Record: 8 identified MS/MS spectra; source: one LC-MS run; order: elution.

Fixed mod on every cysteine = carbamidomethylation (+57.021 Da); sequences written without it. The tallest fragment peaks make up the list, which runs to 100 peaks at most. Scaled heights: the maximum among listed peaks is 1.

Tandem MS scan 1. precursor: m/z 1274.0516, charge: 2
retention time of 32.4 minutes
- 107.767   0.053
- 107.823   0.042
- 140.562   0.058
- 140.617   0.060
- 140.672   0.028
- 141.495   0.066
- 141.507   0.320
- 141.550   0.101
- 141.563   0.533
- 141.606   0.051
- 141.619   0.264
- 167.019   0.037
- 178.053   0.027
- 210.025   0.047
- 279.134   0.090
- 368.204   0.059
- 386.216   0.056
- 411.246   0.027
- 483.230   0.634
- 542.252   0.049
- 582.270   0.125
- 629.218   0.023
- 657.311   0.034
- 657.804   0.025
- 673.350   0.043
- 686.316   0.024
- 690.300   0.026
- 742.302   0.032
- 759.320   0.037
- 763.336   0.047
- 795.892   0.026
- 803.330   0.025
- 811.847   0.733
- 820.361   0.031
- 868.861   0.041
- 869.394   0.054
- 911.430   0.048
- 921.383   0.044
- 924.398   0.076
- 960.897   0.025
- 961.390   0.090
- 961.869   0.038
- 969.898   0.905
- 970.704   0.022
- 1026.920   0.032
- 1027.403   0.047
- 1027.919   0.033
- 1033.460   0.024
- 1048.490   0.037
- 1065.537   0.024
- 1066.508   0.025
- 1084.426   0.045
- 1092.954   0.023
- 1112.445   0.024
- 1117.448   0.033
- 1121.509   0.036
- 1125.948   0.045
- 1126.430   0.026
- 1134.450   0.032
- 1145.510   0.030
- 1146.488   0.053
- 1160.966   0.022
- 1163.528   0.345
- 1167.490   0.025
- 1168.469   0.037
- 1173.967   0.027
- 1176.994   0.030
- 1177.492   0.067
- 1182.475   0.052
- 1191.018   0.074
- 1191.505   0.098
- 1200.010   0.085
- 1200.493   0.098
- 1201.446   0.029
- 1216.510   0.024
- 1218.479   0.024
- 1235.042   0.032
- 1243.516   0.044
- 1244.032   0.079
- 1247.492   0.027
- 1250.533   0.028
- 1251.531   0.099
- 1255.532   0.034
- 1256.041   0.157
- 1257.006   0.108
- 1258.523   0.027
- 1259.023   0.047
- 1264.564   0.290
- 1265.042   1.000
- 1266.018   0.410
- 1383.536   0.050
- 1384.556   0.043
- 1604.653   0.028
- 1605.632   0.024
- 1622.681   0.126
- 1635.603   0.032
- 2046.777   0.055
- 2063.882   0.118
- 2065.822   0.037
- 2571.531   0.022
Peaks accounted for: 924.40 y8, 1167.49 y10, 2063.88 y18, 1216.51 y21^2+, 368.20 b4, 483.23 b5, 911.43 b9, 1048.49 b10, 1163.53 b11, 582.27 b11^2+, 690.30 b13^2+, 1622.68 b15, 811.85 b15^2+, 868.86 b16^2+, 969.90 b18^2+, 1026.92 b19^2+, 1134.45 b21^2+, 1191.02 b22^2+, 1145.51 b11-18, 1146.49 b11-17, 1604.65 b15-18, 1605.63 b15-17, 803.33 b15-17^2+, 960.90 b18-18^2+, 961.39 b18-17^2+, 1125.95 b21-17^2+, 1182.48 b22-17^2+, 1264.56 prec-18^2+, 1265.04 prec-17^2+
Proposed peptide: GGPRDQGSRHDSEQDNSDNNTIF with an M+1 precursor [0.99]
Share of listed intensity explained: 53%
Order not shown by the fragments: P3-R4, Q6-R9, S12-E13, Q14-D15, S17-D18, N20-T21

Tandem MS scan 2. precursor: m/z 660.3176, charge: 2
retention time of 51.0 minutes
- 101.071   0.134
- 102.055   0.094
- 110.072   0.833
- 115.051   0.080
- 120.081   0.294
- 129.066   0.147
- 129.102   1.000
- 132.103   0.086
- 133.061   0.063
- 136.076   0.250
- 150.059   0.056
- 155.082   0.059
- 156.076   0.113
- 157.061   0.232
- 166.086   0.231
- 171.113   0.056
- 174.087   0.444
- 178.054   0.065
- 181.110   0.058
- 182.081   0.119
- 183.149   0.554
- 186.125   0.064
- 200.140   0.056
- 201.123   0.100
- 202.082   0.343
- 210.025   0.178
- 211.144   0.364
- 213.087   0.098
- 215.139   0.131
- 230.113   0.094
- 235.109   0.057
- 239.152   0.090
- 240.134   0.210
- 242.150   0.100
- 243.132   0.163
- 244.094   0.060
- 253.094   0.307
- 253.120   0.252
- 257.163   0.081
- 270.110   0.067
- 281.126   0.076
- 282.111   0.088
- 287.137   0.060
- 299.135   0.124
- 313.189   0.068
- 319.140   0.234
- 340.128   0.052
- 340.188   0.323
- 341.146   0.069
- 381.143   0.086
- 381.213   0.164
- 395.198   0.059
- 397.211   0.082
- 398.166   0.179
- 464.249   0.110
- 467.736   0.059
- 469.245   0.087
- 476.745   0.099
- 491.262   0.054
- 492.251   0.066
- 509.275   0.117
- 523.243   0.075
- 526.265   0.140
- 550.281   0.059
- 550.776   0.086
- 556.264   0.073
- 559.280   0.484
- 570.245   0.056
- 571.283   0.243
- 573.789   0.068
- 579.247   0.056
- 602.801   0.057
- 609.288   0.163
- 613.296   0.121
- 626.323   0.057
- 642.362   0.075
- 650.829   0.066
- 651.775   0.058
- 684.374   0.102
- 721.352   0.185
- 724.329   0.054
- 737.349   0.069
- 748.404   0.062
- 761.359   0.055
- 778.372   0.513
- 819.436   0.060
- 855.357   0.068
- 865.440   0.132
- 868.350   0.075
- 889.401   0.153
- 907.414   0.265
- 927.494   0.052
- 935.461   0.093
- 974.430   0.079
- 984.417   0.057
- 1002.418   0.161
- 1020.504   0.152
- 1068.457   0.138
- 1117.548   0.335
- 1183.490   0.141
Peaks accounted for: 166.09 y1, 253.12 y2, 381.21 y3, 509.28 y4, 721.35 y6, 778.37 y7, 907.41 y8, 1020.50 y9, 1117.55 y10, 559.28 y10^2+, 602.80 y11^2+, 202.08 b2, 299.14 b3, 235.11 y2-18, 491.26 y4-18, 492.25 y4-17, 889.40 y8-18, 550.28 y10-18^2+, 281.13 b3-18, 282.11 b3-17, 395.20 b4-17, 174.09 a2, 270.11 GPD internal, 340.19 PLE internal, 341.15 PDQ internal, 397.21 PLEG internal, 398.17 GPDQ internal, 609.29 PLEGPD internal, 101.07 imm(Q), 102.06 imm(E), 120.08 imm(F)
Proposed peptide: NSPLEGPDQKSF with an M+1 precursor [0.99]
Share of listed intensity explained: 38%
Order not shown by the fragments: P7-D8

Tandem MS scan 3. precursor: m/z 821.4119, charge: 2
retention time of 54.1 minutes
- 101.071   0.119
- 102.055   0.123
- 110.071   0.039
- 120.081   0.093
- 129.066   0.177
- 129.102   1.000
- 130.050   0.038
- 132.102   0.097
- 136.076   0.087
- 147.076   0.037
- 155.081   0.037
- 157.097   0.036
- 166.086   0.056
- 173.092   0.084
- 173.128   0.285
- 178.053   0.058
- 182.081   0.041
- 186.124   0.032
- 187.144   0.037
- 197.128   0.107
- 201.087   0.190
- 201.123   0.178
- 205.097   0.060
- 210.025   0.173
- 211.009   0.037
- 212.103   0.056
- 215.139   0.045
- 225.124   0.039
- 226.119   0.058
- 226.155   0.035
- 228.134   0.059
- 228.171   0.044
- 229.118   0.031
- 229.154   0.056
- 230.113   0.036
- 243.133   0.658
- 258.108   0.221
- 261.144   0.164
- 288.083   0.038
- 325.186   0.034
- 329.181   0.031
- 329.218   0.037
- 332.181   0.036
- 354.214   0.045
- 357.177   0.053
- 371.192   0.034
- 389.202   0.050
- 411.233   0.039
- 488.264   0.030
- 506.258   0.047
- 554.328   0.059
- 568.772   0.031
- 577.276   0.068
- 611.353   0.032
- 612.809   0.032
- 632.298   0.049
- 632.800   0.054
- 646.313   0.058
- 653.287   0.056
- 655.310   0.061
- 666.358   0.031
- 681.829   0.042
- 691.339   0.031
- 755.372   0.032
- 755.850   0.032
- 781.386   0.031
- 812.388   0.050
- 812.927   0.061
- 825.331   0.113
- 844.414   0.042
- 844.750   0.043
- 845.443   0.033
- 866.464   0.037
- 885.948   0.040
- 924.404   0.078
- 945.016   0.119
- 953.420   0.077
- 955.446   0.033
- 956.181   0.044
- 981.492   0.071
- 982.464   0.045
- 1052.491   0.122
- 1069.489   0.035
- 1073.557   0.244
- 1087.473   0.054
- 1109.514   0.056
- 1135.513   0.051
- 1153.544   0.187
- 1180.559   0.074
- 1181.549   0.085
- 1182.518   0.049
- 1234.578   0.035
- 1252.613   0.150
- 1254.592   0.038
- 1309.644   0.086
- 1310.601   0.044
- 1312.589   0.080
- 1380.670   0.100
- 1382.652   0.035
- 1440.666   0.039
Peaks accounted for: 132.10 y1, 261.14 y2, 332.18 y3, 389.20 y4, 488.26 y5, 1087.47 y12, 1312.59 y14, 201.12 b2, 329.22 b3, 554.33 b5, 611.35 b6, 866.46 b9, 981.49 b10, 1153.54 b12, 577.28 b12^2+, 1252.61 b13, 1309.64 b14, 1380.67 b15, 755.37 b16^2+, 243.13 y2-18, 371.19 y4-18, 1069.49 y12-18, 568.77 b12-17^2+, 646.31 b14-18^2+, 681.83 b15-18^2+, 173.13 a2, 812.39 prec-17^2+, 228.13 VGA internal, 258.11 GAE internal, 288.08 DGD internal, 354.21 KPQ internal, 357.18 VGAE internal, 411.23 KPQG internal, 101.07 imm(Q), 102.06 imm(E)
Proposed peptide: TVKPQGPSADGDVGAEL with an M+1 precursor [0.99]
Share of listed intensity explained: 41%
Order not shown by the fragments: T1-V2, P4-Q5, P7-A9, G11-D12

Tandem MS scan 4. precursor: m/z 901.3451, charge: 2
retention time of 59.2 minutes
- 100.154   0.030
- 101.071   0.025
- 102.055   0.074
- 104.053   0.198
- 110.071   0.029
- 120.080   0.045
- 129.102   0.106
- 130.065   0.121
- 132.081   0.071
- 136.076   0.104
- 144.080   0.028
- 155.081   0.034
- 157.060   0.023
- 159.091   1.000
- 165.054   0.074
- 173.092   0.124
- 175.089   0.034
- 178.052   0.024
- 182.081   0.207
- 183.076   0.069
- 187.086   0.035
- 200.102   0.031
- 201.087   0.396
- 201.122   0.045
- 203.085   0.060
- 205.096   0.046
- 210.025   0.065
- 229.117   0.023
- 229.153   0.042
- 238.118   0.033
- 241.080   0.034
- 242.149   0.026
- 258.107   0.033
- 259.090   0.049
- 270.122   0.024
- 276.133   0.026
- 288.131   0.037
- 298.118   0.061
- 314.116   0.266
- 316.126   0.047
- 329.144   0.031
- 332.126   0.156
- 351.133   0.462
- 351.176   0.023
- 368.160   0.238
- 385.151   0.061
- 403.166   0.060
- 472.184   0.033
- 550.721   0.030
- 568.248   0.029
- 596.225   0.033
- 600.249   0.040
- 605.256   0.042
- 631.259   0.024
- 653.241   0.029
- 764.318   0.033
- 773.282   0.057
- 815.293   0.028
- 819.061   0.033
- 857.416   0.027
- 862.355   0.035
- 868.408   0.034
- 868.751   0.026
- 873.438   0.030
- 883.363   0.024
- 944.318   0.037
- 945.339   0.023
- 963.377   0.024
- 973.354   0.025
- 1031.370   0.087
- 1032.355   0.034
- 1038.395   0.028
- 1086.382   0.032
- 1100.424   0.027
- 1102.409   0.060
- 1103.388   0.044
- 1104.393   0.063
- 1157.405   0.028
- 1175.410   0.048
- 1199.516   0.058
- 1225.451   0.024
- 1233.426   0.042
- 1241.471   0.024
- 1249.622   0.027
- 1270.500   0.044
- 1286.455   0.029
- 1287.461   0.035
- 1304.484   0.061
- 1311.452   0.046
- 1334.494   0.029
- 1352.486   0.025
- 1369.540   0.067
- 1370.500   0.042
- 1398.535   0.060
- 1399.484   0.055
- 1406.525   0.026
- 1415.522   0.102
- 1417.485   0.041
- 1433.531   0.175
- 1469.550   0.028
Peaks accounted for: 182.08 y1, 368.16 y2, 963.38 y7, 1398.54 y11, 1469.55 y12, 201.09 b2, 332.13 b3, 403.17 b4, 1104.39 b10, 1304.48 b12, 1433.53 b13, 183.08 b2-18, 314.12 b3-18, 385.15 b4-18, 472.18 b5-18, 1086.38 b10-18, 1287.46 b12-17, 1369.54 b13-64, 1415.52 b13-18, 102.06 a1, 173.09 a2, 175.09 AM-28 internal, 203.09 AM internal, 241.08 EE-18 internal, 259.09 EE internal, 298.12 EW-18 internal, 316.13 EW internal, 104.05 imm(M), 110.07 imm(H), 136.08 imm(Y), 159.09 imm(W)
Proposed peptide: EAMASSNM(+15.99)HEAEEWY with an M+1 precursor [0.99]
Share of listed intensity explained: 56%
Order not shown by the fragments: E1-A2, S5-M8, H9-E10, A11-E12

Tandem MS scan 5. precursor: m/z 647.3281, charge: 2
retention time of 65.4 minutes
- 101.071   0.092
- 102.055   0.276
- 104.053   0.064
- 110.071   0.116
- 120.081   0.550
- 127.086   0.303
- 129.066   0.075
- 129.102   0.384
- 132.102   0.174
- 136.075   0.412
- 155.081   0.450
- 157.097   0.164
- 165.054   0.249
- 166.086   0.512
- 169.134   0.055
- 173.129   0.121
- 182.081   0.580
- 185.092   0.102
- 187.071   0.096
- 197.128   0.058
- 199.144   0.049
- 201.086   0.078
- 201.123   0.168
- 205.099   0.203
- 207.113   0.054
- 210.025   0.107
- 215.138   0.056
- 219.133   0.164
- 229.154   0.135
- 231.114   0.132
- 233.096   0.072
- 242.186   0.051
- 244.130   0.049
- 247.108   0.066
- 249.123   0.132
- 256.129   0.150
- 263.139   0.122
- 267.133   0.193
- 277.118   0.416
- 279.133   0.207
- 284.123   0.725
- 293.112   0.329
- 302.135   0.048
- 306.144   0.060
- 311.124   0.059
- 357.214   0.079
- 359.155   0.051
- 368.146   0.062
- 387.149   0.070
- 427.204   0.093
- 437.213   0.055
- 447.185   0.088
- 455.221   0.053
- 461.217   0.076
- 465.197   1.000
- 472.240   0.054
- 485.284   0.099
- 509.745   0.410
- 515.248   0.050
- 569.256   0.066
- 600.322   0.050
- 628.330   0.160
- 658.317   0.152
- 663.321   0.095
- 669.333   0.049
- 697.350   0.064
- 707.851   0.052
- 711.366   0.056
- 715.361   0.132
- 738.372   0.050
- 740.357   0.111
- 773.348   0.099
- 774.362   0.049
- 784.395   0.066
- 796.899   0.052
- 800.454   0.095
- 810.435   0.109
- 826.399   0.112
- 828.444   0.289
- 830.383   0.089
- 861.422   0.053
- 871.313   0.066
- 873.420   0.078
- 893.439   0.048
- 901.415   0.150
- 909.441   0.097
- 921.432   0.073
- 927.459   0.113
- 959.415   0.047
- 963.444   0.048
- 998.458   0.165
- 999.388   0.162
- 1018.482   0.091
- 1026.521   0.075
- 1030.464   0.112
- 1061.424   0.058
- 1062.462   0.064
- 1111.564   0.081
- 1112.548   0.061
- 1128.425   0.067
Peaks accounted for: 182.08 y1, 311.12 y2, 368.15 y3, 465.20 y4, 242.19 b2, 357.21 b3, 472.24 b4, 628.33 b6, 715.36 b7, 828.44 b8, 1111.56 b11, 293.11 y2-18, 447.19 y4-18, 697.35 b7-18, 810.44 b8-18, 800.45 a8, 244.13 GVS internal, 284.12 PGE internal, 359.16 KDD internal, 387.15 DDGV internal, 102.06 imm(E), 136.08 imm(Y)
Proposed peptide: LKDDGVSIPGEY with an M+1 precursor [0.90]
Share of listed intensity explained: 33%
Order not shown by the fragments: L1-K2, G5-V6

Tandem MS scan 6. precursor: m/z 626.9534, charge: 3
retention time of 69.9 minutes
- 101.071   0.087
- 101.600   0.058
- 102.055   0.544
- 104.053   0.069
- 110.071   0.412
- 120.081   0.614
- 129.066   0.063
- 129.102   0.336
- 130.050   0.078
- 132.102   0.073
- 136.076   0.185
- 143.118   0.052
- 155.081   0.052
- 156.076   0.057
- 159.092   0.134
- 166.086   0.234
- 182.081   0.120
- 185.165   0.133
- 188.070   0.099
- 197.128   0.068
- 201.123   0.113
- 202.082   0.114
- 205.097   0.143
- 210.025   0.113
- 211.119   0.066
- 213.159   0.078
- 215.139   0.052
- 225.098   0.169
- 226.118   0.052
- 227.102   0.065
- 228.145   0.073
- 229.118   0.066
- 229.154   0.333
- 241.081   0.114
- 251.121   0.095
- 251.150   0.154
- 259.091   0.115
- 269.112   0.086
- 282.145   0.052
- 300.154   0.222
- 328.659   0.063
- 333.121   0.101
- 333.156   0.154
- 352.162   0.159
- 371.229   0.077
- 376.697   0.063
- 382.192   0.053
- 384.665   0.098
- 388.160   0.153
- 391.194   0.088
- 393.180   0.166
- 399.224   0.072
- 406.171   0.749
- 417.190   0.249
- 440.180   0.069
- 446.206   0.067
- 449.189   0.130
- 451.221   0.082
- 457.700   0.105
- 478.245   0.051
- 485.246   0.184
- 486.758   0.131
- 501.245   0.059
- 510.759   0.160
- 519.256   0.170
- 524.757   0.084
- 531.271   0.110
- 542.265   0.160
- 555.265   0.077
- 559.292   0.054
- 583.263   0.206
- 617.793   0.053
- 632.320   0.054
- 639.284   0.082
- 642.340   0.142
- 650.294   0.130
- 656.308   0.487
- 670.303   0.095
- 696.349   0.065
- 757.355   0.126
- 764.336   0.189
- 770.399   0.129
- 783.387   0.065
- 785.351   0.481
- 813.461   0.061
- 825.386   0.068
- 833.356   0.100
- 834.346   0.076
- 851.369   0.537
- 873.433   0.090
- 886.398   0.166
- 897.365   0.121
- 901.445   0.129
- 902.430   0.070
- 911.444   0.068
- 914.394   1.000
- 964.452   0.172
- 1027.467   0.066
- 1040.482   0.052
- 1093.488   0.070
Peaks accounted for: 182.08 y1, 269.11 y2, 406.17 y3, 519.26 y4, 650.29 y5, 764.34 y6, 851.37 y7, 964.45 y8, 1093.49 y9, 228.15 b2, 485.25 b5, 542.27 b6, 656.31 b7, 328.66 b7^2+, 785.35 b8, 393.18 b8^2+, 914.39 b9, 457.70 b9^2+, 388.16 y3-18, 501.25 y4-18, 833.36 y7-18, 834.35 y7-17, 211.12 b2-17, 639.28 b7-17, 384.67 b8-17^2+, 897.37 b9-17, 449.19 b9-17^2+, 757.36 a8, 886.40 a9, 101.07 AG-28 internal, 129.07 AG internal, 201.12 IS internal, 202.08 SN internal, 225.10 HS internal, 241.08 EE-18 internal, 251.15 IH internal, 259.09 EE internal, 333.12 SNM internal, 382.19 MIH internal, 446.21 ISNM internal, 102.06 imm(E), 104.05 imm(M), 110.07 imm(H), 136.08 imm(Y)
Proposed peptide: ARAGEGNEEISNMIHSY with an M+1 precursor [0.99]
Share of listed intensity explained: 57%
Order not shown by the fragments: A1-R2, A3-E5

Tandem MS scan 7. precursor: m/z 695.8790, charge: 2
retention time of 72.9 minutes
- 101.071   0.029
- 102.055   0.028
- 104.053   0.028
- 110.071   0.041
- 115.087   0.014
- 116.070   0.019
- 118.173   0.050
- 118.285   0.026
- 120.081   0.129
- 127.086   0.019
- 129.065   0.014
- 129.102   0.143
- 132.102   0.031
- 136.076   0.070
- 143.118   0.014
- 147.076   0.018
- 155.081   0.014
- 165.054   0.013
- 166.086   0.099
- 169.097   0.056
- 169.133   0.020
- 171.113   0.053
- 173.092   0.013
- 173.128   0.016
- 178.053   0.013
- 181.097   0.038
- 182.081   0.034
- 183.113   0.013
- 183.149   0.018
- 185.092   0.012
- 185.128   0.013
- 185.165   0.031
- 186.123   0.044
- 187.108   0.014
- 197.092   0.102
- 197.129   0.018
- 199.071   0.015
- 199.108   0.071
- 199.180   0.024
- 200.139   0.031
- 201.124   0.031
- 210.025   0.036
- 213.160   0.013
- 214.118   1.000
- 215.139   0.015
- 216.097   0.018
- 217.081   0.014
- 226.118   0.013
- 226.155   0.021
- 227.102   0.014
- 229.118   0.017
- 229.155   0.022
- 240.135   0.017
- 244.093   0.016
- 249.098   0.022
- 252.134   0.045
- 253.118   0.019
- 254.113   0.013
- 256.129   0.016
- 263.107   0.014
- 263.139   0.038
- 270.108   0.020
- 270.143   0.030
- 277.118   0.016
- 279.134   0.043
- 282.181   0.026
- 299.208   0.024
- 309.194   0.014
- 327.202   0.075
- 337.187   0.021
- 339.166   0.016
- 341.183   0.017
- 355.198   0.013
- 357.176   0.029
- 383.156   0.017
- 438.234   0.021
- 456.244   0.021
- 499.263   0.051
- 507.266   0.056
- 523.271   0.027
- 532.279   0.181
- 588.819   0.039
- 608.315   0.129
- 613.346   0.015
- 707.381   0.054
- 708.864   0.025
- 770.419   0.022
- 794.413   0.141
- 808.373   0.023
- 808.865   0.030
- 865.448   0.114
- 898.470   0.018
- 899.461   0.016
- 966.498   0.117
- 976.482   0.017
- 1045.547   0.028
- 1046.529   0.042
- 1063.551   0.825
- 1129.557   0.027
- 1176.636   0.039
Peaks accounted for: 166.09 y1, 507.27 y4, 608.32 y5, 707.38 y6, 794.41 y7, 865.45 y8, 966.50 y9, 1063.55 y10, 532.28 y10^2+, 1176.64 y11, 588.82 y11^2+, 214.12 b2, 327.20 b3, 277.12 y2-17, 1045.55 y10-18, 1046.53 y10-17, 523.27 y10-18^2+, 197.09 b2-17, 309.19 b3-18, 186.12 a2, 299.21 a3, 155.08 TA-18 internal, 169.10 SV-18 internal, 171.11 PT-28 internal, 173.09 TA internal, 173.13 VT-28 internal, 181.10 PT-18 internal, 183.11 VT-18 internal, 187.11 SV internal, 199.11 PT internal, 201.12 VT internal, 252.13 PTA-18 internal, 270.14 PTA internal, 357.18 PTAS internal, 456.24 PTASV internal, 101.07 imm(Q), 120.08 imm(F)
Proposed peptide: VNIPTASVTGRQF with an M+1 precursor [0.99]
Share of listed intensity explained: 71%
Order not shown by the fragments: V1-N2, G10-Q12

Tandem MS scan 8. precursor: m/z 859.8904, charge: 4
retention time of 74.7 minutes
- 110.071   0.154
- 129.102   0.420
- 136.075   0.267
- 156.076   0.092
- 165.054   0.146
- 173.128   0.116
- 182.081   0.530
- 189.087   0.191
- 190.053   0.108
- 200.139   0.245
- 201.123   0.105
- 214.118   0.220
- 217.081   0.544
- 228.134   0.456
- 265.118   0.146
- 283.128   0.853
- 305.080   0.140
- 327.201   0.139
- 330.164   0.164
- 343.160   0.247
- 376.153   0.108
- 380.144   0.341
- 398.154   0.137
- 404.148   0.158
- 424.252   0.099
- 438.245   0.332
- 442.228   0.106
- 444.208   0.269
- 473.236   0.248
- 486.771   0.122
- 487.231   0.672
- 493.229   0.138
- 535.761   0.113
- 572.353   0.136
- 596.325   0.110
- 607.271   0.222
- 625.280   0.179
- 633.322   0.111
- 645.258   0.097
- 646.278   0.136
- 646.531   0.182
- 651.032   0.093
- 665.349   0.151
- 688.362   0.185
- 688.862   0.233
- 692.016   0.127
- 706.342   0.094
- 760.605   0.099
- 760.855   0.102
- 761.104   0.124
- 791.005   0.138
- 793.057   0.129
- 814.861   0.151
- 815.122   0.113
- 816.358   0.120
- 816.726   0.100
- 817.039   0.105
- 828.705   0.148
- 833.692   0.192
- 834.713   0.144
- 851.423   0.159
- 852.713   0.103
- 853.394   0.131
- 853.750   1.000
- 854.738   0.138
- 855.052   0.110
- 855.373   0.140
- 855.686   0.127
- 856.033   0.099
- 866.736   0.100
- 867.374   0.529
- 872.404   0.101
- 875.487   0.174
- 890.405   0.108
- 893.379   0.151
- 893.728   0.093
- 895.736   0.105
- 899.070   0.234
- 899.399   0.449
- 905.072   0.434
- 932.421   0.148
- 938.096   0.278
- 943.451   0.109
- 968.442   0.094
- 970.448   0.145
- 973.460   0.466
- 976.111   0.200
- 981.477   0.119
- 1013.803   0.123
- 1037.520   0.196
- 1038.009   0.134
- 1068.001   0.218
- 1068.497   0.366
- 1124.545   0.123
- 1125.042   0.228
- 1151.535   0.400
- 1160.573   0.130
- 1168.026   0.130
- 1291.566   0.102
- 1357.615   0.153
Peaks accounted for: 182.08 y1, 283.13 y2, 398.15 y3, 625.28 y5, 596.33 b5, 973.46 b8, 487.23 b8^2+, 535.76 b9^2+, 791.01 b20^3+, 833.69 b21^3+, 867.37 b22^3+, 905.07 b23^3+, 938.10 b24^3+, 976.11 b25^3+, 1013.80 b26^3+, 265.12 y2-18, 380.14 y3-18, 493.23 y4-18, 607.27 y5-18, 706.34 y6-18, 665.35 b6-98, 875.49 b8-98, 438.25 b8-98^2+, 486.77 b9-98^2+, 1291.57 b22-18^2+, 327.20 LVN internal, 330.16 LDT internal, 343.16 NLD internal, 442.23 VNLD internal, 444.21 EAKD internal, 110.07 imm(H), 136.08 imm(Y)
Proposed peptide: HSRSKS(+79.97)PLPPEEEAKDEEEDQTLVNLDTY [0.85]
Share of listed intensity explained: 40%
Order not shown by the fragments: H1-K5, S6-L8, P10-D20

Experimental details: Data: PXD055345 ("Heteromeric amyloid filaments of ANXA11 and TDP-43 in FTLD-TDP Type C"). Source species: Homo sapiens. Experimental condition: material: prefrontal cortex, sarkosyl-insoluble filament extract; clinical group: FTLD-TDP type C; extract: sarkosyl-insoluble, chymotrypsin digest; fraction: 1. Cleaved with chymotrypsin. MS/MS on Q Exactive Plus, fragmentation by HCD.